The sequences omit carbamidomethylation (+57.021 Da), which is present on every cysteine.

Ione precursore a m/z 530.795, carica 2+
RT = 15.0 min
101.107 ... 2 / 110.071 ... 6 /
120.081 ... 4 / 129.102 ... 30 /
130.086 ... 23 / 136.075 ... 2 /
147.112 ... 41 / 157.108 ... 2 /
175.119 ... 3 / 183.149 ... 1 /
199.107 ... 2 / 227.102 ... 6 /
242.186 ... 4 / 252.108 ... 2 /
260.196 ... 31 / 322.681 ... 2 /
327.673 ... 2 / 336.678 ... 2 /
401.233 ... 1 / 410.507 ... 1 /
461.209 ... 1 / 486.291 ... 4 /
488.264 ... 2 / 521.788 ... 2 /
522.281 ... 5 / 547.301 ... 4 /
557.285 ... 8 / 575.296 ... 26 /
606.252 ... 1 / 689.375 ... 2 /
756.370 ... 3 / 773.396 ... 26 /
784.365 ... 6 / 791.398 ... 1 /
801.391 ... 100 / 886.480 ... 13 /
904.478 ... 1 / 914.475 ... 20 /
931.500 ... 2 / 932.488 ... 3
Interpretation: RLMSSPELK
Confidence: almost certain
Other contenders: none
Modified residues: none; Monoisotopic mass: 1059.5747 Da; Explained intensity: 91%; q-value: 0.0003; Measured neutral mass: 1059.575 Da; Residues whose order the peaks leave open: none
Peaks accounted for: 101.11 immonium K; 129.10 y1-18; 130.09 y1-17; 147.11 y1; 199.11 int(PE-28); 227.10 int(PE); 242.19 y2-18; 260.20 y2; 327.67 b6-18^2; 336.68 b6^2; 401.23 b3; 486.29 y4; 488.26 b4; 521.79 prec-18^2; 522.28 prec-17^2; 547.30 a5; 557.29 b5-18; 575.30 b5; 773.40 a7; 784.37 b7-17; 791.40 y7; 801.39 b7; 886.48 a8; 904.48 y8; 914.48 b8

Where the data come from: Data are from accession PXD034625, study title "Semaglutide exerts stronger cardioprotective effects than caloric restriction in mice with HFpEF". Origin (species): Mus musculus. Recorded for this sample: material: blood plasma. Proteolysis was carried out with trypsin. The technique used to fragment the peptides was HCD.